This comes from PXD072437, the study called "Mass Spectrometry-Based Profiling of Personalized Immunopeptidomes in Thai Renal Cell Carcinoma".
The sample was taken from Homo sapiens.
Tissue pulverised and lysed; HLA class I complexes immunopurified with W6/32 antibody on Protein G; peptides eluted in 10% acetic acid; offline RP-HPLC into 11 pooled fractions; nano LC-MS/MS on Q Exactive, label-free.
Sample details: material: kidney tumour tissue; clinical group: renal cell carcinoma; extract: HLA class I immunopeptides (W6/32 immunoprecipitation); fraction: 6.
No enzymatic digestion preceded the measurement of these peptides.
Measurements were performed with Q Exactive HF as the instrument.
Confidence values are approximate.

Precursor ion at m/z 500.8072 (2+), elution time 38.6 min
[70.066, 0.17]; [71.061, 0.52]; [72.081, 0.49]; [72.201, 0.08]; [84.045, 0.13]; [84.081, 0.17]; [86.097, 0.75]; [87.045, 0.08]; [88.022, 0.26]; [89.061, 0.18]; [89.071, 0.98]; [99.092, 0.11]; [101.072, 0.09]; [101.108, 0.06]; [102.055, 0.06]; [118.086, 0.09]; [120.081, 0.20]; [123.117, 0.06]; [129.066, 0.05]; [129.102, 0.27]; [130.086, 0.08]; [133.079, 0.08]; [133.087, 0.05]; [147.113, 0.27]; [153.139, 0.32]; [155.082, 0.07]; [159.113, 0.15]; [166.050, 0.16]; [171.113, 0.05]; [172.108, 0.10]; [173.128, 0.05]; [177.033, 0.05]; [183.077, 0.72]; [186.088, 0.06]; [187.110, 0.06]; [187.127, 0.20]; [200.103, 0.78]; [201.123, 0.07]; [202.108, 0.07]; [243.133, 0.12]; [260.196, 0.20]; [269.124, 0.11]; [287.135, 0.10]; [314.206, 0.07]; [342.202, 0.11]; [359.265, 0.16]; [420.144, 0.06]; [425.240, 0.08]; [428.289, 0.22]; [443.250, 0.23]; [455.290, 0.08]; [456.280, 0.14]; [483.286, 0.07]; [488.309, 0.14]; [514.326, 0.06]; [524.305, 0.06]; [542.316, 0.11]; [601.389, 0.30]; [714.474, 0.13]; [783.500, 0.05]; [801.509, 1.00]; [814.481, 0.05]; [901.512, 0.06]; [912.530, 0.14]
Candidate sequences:
* AQSILEVLK (prob. 99%)
Modified residues: none
Elemental formula: C45H81N11O14
Monoisotopic mass: 999.5964 Da
Precursor error: +3.4 ppm
Intensity explained: 59%
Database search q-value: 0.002
From protein: Zinc finger ZZ-type and EF-hand domain-containing protein 1 (ZZEF1, O43149)
Organism: Homo sapiens
Stretches of unproven order: A1-Q2
Fragment assignments: 72.081 immonium V, 84.045 immonium E-H2O, 84.081 immonium K-NH3, 86.097 immonium L/I, 101.072 immonium Q, 101.108 immonium K, 102.055 immonium E, 129.102 y1-H2O+, 130.086 y1-NH3+, 147.113 y1+, 172.108 a2+, 173.128 int SI-CO, 183.077 b2-NH3+, 200.103 b2+, 201.123 int SI, 243.133 int LE, 260.196 y2+, 269.124 b3-H2O+, 287.135 b3+, 314.206 int SIL, 342.202 int LEV, 359.265 y3+, 443.250 int SILE, 456.280 y8-H2O++, 488.309 y4+, 601.389 y5+, 714.474 y6+, 783.500 y7-H2O+, 801.509 y7+, 912.530 y8-NH3+